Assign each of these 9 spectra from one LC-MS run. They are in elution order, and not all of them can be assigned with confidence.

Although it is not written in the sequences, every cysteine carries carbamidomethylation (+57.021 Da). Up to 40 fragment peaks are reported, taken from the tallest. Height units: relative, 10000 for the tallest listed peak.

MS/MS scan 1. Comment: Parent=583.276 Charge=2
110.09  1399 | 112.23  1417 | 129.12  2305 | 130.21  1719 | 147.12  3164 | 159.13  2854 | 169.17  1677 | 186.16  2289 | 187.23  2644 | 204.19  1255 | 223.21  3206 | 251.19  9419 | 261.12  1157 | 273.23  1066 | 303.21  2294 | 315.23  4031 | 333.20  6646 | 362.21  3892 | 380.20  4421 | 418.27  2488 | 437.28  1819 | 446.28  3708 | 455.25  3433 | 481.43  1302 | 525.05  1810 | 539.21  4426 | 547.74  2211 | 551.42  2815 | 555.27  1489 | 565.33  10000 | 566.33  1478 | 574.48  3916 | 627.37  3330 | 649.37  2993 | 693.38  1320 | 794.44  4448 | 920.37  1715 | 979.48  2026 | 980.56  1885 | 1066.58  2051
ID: ANDTDPGLNVK and a sodium ion in place of a proton (+21.982 Da), position not fixed by the fragments [fairly confident, 90%]
Ion assignments: y1-H2O 129.12; y1 147.12; b2-NH3 169.17; b2 186.16; a3 273.23; y4-H2O 455.25; b5 539.21; y10^2 547.74; parent-H2O^2 574.48; y6 627.37; b7 693.38; b9 920.37

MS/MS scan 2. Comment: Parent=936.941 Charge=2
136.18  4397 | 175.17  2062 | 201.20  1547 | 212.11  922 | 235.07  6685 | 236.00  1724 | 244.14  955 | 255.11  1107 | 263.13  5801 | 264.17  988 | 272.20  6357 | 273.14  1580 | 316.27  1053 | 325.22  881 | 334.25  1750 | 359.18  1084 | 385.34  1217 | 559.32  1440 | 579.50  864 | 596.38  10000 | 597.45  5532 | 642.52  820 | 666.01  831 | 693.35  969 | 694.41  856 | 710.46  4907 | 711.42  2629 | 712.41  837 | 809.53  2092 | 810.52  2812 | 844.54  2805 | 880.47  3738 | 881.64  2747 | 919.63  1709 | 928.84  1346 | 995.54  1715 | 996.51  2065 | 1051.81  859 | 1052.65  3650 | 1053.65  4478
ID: YVAEDNEGN[Deamidated]AVNPNLPR [tentative, 60%]; or YVAEDNEGNAVN[Deamidated]PNLPR [doubtful, 25%]; or YVAEDNEGNAVNPN[Deamidated]LPR [doubtful, 15%]
The site of the modification is ambiguous.
Ion assignments, taking the likeliest candidate: y1 175.17; a2 235.07; y2-NH3 255.11; b2 263.13; y2 272.20; b3-H2O 316.27; b3 334.25; y3 385.34; y5 596.38; y6-NH3 693.35; y6 710.46; y6 13C 711.42; y7 809.53; y8 880.47; y9 995.54; y10 1052.65

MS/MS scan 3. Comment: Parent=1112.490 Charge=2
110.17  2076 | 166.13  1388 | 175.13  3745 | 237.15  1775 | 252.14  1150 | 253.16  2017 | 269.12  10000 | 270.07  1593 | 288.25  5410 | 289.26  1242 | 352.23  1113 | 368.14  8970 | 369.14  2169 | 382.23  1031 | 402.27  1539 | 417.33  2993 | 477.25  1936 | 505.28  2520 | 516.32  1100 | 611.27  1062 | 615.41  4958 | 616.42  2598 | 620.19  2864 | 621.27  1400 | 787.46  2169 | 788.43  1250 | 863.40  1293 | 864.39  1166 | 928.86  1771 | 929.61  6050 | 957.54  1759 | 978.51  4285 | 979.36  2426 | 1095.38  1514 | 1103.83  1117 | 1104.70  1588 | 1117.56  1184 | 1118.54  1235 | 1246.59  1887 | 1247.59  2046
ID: MHVHDENN[Deamidated]ECGIGDVVEIR [fairly confident, 85%]; or MHVHDEN[Deamidated]NECGIGDVVEIR [doubtful, 15%]
The site of the modification is ambiguous.
Modifications: deamidation on N8 | Chemical formula: C90H142N28O34S2 | Backbone bonds with an ion: 14 of 18
Ion assignments, taking the likeliest candidate: imm(H) 110.17; y1 175.13; b2-NH3 252.14; b2 269.12; y2 288.25; b3 368.14; b3 13C 369.14; y3 417.33; a4 477.25; b4 505.28; y4 516.32; y5 615.41; y5 13C 616.42; b5 620.19; b5 13C 621.27; y7 787.46; y7 13C 788.43; b7 863.40; y16^2 928.86; y9 957.54; y17^2 or b8 978.51; parent-H2O^2 1103.83; y10 1117.56; y11 1246.59

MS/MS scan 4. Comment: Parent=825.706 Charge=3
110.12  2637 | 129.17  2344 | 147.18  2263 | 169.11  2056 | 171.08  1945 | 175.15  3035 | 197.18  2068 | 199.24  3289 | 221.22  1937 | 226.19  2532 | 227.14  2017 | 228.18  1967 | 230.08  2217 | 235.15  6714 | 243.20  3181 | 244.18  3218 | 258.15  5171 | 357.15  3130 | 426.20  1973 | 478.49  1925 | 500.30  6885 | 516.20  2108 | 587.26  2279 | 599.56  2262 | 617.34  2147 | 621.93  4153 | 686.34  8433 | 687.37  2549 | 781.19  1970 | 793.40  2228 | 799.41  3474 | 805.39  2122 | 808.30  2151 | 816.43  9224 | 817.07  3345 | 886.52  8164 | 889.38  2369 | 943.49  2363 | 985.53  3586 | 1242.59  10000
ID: [Acetyl]-SNQNTCINQMPCVSLGEPVER [leaning, 75%]
Ion assignments: y1 175.15; b2-H2O 226.19; b2 244.18; y4 500.30; b5 587.26; b10^2 617.34; y11^2 621.93; y6 686.34; y7 799.41; y14^2 808.30; y8 886.52; y9 985.53; y11 1242.59

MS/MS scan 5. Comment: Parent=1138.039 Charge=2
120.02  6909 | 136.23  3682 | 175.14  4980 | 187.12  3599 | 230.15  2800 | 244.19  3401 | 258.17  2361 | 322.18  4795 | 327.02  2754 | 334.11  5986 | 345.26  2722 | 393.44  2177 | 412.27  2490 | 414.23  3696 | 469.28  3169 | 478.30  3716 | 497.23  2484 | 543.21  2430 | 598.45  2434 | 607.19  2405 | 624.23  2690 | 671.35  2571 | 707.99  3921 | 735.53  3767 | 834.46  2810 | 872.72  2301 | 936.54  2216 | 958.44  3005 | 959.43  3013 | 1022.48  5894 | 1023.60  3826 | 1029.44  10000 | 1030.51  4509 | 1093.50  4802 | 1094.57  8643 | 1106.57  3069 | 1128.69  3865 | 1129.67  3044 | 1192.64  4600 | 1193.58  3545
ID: GEFYTQDGALVASTVQEGVM[Oxidation]R via the M+1 peak [confident, 99%]
Modifications: oxidation on M20 | Chemical formula: C97H152N26O35S | Backbone bonds with an ion: 13 of 20
Ion assignments: imm(F) 120.02; imm(Y) 136.23; y1 175.14; b2 187.12; y2 322.18; b3 334.11; y4 478.30; b4 497.23; b5 598.45; y5 607.19; y6 735.53; y7 834.46; y9 1022.48; y9 13C 1023.60; y10 1093.50; parent-H2O^2 1128.69; y11 1192.64; y11 13C 1193.58

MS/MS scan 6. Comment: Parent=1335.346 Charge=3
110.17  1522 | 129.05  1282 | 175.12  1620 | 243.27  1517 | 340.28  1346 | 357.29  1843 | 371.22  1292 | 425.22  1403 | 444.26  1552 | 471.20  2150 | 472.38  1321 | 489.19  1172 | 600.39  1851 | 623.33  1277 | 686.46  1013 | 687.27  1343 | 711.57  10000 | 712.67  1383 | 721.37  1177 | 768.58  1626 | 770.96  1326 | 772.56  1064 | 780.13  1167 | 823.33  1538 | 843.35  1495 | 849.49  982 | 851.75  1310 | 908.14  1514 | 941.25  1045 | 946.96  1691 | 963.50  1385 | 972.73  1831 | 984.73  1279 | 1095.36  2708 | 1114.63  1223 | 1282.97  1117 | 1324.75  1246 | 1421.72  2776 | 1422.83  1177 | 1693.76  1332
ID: LFNNKPEEHLDYSNIPTVVFSHPPIGTVGLSEPQAR via the M+1 peak [tentative, 55%]; or LFNNKPEEHLDYSN[Deamidated]IPTVVFSHPPIGTVGLSEPQAR [doubtful, 25%]
Either deamidation, or the instrument picked a heavier isotope.
Ion assignments, taking the likeliest candidate: imm(H) 110.17; y1 175.12; y4 471.20; b4 489.19; y5 600.39; y6 687.27; y14^2 711.57; y15^2 780.13; y16^2 823.33; b7 843.35; b15^2 908.14; y18^2 946.96; y21^2 1095.36; y11 1114.63; y13 1324.75; y14 1421.72; y14 13C 1422.83; y31^2 1693.76

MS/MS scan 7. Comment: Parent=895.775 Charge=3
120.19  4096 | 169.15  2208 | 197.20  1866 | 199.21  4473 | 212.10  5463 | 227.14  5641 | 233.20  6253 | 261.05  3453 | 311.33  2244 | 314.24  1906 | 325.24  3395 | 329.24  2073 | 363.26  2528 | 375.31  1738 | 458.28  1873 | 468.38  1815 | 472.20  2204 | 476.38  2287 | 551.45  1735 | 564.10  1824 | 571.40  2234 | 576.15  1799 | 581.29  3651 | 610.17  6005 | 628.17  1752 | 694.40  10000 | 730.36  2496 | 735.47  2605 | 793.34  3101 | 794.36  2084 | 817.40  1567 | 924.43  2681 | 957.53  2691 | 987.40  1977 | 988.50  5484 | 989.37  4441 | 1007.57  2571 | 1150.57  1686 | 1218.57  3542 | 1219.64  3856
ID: FLNTLYTM[Oxidation]GPSPEPNITVLW[Dioxidation]SEK [tentative, 40%]
Ion assignments: imm(F) 120.19; a2 233.20; b2 261.05; y3 363.26; b3 375.31; b4-H2O 458.28; b4 476.38; b5-H2O 571.40; y4 581.29; y10^2 610.17; y5 694.40; b6-NH3 735.47; y6 793.34; y8 1007.57; y10 1218.57

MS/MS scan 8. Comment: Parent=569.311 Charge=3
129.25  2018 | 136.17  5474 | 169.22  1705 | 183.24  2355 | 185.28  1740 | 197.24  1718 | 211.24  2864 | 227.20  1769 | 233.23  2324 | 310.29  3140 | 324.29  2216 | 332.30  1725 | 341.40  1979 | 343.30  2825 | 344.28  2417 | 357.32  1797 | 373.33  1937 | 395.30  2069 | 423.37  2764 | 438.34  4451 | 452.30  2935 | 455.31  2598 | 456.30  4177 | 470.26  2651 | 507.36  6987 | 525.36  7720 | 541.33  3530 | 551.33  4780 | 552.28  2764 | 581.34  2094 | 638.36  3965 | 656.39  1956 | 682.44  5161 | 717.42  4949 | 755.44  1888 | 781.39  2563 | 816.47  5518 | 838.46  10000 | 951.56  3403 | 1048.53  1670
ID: [Delta:H(2)C(2)]-ALLNSMVIGVTEGFTK [fairly confident, 90%]
Modifications: an acetaldehyde adduct on the N-terminus | Backbone bonds with an ion: 12 of 15
Ion assignments: y1-H2O 129.25; a2 183.24; b2 211.24; b3 324.29; y3 395.30; b4 438.34; y4 452.30; b5-H2O 507.36; b5 525.36; y5 581.34; b6-H2O 638.36; b6 656.39; y6 682.44; b7 755.44; y7 781.39; y8 838.46; y9 951.56

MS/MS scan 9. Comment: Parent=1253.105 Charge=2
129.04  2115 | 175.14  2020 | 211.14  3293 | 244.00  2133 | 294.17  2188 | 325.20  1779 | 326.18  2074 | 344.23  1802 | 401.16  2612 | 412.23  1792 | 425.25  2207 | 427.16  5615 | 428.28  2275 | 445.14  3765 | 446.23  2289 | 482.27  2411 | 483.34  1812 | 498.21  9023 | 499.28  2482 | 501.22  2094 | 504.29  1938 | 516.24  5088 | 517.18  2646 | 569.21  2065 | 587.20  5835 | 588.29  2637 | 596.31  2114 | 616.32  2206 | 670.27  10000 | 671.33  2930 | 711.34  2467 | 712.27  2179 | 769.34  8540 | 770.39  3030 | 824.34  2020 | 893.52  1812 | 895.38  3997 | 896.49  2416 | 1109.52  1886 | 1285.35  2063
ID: [Carbamyl]-VSDTAATVTGYADTTIALDNSTFK [doubtful, 35%]
Ion assignments: y1-H2O 129.04; y2 294.17; b4 446.23; y4 482.27; b6 588.29; y5 596.31; y6 711.34; y7 824.34; y8 895.38; y8 13C 896.49; b11 or y10 1109.52

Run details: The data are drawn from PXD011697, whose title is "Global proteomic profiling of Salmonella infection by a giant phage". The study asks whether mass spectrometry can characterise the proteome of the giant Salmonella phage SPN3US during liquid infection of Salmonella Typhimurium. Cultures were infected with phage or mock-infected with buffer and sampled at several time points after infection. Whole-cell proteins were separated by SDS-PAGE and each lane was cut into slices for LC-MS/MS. Protein cleavage by trypsin. Spectra were acquired on Orbitrap Fusion Lumos. Fragment masses are of low resolution, good to about 0.5 m/z.